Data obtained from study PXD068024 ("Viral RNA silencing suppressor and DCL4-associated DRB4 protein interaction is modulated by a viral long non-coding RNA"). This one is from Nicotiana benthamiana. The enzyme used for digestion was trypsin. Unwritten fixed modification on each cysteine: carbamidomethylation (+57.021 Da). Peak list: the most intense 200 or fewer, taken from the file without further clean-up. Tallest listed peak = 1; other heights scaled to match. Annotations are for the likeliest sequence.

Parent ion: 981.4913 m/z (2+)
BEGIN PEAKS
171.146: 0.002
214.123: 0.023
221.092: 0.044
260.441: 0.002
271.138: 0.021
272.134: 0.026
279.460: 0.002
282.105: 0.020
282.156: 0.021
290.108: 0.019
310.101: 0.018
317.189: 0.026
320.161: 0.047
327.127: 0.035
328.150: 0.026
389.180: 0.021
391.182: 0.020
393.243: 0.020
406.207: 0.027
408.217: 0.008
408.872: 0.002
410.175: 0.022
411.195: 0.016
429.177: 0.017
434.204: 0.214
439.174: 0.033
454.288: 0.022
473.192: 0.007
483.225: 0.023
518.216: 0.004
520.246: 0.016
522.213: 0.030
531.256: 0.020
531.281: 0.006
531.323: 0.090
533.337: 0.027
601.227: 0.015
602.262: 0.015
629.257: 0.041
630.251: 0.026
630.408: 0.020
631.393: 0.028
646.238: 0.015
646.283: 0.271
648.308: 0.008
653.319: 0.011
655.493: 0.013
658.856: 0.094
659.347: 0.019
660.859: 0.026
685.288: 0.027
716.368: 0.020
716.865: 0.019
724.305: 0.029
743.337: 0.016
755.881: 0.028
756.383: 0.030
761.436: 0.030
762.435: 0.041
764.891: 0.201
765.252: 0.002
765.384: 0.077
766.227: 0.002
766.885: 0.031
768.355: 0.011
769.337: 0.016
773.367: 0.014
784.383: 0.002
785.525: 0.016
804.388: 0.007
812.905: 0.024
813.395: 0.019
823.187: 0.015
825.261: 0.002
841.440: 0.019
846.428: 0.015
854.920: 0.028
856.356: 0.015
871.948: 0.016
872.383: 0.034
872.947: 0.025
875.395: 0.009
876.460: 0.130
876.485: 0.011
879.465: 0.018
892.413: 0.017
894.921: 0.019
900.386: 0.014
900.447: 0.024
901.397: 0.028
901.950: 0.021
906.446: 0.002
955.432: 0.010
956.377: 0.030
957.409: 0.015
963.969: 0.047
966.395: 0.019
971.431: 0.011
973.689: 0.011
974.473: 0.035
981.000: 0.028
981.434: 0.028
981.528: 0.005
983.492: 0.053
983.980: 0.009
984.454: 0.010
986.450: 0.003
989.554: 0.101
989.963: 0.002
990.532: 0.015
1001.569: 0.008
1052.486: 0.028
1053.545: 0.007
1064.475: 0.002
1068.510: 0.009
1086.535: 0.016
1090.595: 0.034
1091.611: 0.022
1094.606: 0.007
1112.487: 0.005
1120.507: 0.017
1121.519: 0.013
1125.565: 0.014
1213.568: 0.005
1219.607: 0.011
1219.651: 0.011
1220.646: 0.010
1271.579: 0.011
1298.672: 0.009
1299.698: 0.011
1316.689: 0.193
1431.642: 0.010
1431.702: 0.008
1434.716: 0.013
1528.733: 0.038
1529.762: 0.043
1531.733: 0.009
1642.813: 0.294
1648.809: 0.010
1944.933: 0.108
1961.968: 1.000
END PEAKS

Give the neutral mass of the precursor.
1960.968 Da, calculated as (m/z − 1.00728) × 2.

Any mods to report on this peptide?
No modifications to list.

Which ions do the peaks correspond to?
221.092: b2+
271.138: internal GVN
317.189: y3+
320.161: b3+
328.150: internal PET
406.207: a4+
434.204: b4+
531.256: b5+
531.323: y5+
629.257: b6-NH3+
646.283: b6+
653.319: internal PDPETL
658.856: y12++
716.368: y13++
716.865: y13++ iso1
743.337: b7+
755.881: y14-H2O++
756.383: y14-NH3++
761.436: y7+
764.891: y14++
812.905: y15-H2O++
813.395: y15-NH3++
872.383: b8+
876.460: y8+
989.554: y9+
1068.510: b10-H2O+
1090.595: y10+
1219.651: y11+
1220.646: y11+ iso1
1298.672: y12-H2O+
1316.689: y12+
1431.642: b13+
1431.702: y13+
1642.813: y15+
1961.968: precursor+

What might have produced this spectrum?
YGVNPDPETLDMVTLAAR
Probability correct: 0.99
Next best: none

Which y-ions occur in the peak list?
y3, y5, y7, y8, y9, y10, y11, y12, y13, y14 and y15.